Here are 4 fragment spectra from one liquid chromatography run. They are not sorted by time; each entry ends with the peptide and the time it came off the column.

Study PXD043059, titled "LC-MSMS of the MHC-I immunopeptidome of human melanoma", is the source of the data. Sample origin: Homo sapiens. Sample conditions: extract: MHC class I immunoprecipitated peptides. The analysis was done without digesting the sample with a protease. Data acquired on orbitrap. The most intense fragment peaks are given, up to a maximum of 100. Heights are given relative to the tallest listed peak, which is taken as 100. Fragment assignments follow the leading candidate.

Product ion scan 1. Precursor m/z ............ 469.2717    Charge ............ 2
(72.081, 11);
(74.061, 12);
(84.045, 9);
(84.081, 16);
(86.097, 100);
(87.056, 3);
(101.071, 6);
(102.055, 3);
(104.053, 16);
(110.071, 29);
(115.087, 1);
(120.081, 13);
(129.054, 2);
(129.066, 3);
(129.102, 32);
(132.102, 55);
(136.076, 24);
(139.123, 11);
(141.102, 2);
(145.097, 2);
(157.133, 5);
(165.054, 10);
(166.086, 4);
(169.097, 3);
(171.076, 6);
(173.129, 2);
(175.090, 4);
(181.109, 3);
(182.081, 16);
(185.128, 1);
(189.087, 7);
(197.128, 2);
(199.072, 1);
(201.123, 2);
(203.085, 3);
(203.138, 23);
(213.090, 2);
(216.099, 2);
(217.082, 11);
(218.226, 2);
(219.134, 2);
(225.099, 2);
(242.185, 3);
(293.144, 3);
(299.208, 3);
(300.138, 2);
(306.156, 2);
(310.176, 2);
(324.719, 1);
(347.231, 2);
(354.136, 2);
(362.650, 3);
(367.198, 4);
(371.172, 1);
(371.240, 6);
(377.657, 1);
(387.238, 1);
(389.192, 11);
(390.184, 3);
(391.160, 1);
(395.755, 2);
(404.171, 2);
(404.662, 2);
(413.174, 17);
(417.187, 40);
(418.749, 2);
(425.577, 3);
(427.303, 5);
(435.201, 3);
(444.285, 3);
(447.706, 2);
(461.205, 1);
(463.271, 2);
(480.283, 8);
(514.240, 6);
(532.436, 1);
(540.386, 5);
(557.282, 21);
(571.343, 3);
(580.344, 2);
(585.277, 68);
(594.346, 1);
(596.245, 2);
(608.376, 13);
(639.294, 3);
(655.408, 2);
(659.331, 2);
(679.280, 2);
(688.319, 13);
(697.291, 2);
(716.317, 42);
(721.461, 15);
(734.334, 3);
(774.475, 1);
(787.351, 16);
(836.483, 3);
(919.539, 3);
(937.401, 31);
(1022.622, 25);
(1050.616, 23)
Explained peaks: 182.081 y1 +Y, 310.176 y2 +K, 367.198 y3 +G, 480.283 y4 +L, 608.376 y5 +K, 721.461 y6 +I, 836.483 y7 +D, 418.749 y7 2+, 217.082 b2 +TD, 571.343 b5 +IKL, 199.072 b2-H2O, 74.061 a1, 189.087 a2, 299.208 internal KLG, 427.303 internal KLGK, 84.081 imm. K-NH3, 86.097 imm. L/I, 136.076 imm. Y
Call: TDIKLGKY
Posterior probability: 0.99
tR = 57.8 min

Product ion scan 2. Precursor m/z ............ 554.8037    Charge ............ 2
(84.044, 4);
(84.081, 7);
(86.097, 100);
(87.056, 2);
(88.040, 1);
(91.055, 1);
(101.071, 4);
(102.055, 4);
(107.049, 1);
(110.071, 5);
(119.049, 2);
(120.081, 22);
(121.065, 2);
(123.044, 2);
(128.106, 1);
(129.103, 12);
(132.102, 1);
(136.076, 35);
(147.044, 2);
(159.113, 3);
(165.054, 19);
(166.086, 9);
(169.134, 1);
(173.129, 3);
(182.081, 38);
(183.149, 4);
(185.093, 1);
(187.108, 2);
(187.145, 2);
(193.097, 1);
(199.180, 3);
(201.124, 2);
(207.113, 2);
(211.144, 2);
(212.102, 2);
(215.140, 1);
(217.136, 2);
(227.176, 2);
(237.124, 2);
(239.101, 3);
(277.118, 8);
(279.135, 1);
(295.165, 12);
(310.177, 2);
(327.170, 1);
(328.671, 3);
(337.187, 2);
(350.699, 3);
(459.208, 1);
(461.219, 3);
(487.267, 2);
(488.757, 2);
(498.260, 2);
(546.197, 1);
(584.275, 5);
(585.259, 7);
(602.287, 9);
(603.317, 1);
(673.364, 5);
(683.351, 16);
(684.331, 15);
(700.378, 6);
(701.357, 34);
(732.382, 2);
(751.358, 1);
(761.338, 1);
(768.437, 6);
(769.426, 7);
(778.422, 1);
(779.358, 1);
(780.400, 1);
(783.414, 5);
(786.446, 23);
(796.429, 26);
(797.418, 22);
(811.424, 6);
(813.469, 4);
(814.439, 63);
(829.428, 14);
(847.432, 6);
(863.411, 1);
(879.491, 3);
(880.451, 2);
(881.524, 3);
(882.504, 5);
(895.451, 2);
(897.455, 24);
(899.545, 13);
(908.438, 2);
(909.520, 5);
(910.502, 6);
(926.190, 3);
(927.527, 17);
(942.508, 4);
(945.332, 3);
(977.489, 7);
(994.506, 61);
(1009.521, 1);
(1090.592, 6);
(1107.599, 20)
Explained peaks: 182.081 y1 +Y, 295.165 y2 +L, 879.491 y7, 487.267 b4, 602.287 b5 +D, 701.357 b6 +V, 814.439 b7 +L, 927.527 b8 +L, 212.102 b2-H2O, 584.275 b5-H2O, 585.259 b5-NH3, 683.351 b6-H2O, 684.331 b6-NH3, 796.429 b7-H2O, 797.418 b7-NH3, 909.520 b8-H2O, 910.502 b8-NH3, 101.071 a1, 673.364 a6, 786.446 a7, 199.180 internal LL-CO, 227.176 internal LL, 84.044 imm. Q-NH3, 86.097 imm. L/I, 88.040 imm. D, 136.076 imm. Y
Call: QTTRDVLLY
Posterior probability: 0.99
tR = 66.6 min

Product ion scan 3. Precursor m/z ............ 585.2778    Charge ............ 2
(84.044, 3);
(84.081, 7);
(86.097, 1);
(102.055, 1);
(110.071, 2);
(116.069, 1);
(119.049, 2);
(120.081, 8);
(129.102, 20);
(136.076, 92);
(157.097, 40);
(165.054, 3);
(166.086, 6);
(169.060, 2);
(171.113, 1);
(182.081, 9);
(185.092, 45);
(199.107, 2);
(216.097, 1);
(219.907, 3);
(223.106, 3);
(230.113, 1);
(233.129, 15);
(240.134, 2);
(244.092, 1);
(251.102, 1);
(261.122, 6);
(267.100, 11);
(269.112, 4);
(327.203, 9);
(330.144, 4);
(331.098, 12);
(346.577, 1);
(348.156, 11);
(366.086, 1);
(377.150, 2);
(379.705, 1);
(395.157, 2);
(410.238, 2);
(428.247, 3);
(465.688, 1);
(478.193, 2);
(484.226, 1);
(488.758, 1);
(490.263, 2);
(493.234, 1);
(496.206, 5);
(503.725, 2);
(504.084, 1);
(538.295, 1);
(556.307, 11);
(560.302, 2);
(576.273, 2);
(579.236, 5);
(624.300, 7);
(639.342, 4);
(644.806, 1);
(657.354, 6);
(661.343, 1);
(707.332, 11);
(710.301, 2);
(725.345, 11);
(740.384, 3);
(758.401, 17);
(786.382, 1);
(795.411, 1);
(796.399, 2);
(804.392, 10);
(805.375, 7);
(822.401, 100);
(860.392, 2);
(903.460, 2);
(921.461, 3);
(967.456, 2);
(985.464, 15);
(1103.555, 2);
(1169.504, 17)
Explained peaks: 267.100 y2 +TM[Oxidation], 395.157 y3 +Q, 496.206 y4 +T, 624.300 y5 +K, 725.345 y6 +T, 822.401 y7 +P, 985.464 y8 +Y, 493.234 y8 2+, 185.092 b2 +SP, 348.156 b3 +Y, 903.460 b8, 102.055 y1-CH4SO, 377.150 y3-H2O, 478.193 y4-H2O, 560.302 y5-CH4SO, 707.332 y6-H2O, 758.401 y7-CH4SO, 804.392 y7-H2O, 805.375 y7-NH3, 921.461 y8-CH4SO, 967.456 y8-H2O, 484.226 y8-H2O 2+, 330.144 b3-H2O, 157.097 a2, 576.273 prec-H2O 2+, 171.113 internal PT-CO, 199.107 internal PT, 230.113 internal TQ, 233.129 internal PY-CO, 261.122 internal PY, 327.203 internal PTK, 428.247 internal PTKT, 490.263 internal YPTK, 556.307 internal PTKTQ, 657.354 internal PTKTQT, 84.044 imm. Q-NH3, 84.081 imm. K-NH3, 136.076 imm. Y
Call: SPYPTKTQTM[Oxidation]
Posterior probability: 0.99
tR = 30.3 min

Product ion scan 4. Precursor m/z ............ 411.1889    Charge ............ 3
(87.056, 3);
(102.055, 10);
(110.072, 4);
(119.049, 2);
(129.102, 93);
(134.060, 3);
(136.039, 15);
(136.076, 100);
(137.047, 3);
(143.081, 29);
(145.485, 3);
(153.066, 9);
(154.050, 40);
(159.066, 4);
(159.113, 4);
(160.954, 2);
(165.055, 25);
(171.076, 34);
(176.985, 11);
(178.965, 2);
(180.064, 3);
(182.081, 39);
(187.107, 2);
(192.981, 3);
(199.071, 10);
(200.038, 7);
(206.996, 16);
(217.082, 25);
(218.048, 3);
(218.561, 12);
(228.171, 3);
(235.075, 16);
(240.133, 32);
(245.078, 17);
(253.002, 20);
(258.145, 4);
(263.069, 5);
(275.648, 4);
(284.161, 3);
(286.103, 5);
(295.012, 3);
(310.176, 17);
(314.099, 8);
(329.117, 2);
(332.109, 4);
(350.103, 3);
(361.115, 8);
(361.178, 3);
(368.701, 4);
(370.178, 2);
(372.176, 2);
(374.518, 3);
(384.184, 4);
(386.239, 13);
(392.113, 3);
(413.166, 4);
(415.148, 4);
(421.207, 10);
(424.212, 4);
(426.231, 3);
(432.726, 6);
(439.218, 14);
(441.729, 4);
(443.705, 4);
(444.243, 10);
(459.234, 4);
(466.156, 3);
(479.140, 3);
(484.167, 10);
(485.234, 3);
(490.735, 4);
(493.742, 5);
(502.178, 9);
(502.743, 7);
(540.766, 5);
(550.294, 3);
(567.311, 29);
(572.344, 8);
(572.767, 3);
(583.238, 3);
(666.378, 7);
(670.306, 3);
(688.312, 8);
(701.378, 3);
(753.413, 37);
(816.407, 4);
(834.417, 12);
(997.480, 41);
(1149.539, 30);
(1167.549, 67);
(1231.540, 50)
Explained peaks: 182.081 y1 +Y, 310.176 y2 +K, 439.218 y3 +E, 567.311 y4 +K, 284.161 y4 2+, 666.378 y5 +V, 753.413 y6 +S, 441.729 y7 2+ +E, 997.480 y8 +D, 572.767 y9 2+ +M[Oxidation], 235.075 b2 +SM[Oxidation], 350.103 b3 +D, 479.140 b4 +E, 421.207 y3-H2O, 550.294 y4-NH3, 275.648 y4-NH3 2+, 368.701 y6-NH3 2+, 432.726 y7-H2O 2+, 490.735 y8-NH3 2+, 540.766 y9-CH4SO 2+, 171.076 b2-CH4SO, 286.103 b3-CH4SO, 415.148 b4-CH4SO, 502.178 b5-CH4SO, 314.099 internal DES-H2O, 332.109 internal DES, 386.239 internal KEK, 392.113 internal M[Oxidation]DE, 444.243 internal ESVK, 102.055 imm. E, 136.076 imm. Y
Call: SM[Oxidation]DESVKEKY
Posterior probability: 0.99
tR = 27.1 min